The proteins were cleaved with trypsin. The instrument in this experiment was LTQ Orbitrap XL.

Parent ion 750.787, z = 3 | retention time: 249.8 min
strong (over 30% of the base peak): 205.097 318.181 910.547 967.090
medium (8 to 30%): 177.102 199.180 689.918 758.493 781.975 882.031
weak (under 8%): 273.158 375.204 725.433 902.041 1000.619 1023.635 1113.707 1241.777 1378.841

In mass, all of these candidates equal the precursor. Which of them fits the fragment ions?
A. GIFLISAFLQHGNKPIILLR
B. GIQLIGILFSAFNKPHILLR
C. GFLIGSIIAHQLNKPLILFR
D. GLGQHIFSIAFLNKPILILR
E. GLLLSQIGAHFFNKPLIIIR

Chosen: C (GFLIGSIIAHQLNKPLILFR). Ion matches (b and y): 3 for A, 0 for B, 14 for C, 0 for D and 1 for E.

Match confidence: almost certain
Identified fragments:
177.102,a2
205.097,b2
318.181,b3
689.918,y11++
725.433,y12++
758.493,y6
781.975,y13++
882.031,y15++
902.041,y16-NH3++
910.547,y16++
967.090,y17++
1000.619,y8
1023.635,y18++
1113.707,y9
1241.777,y10
1378.841,y11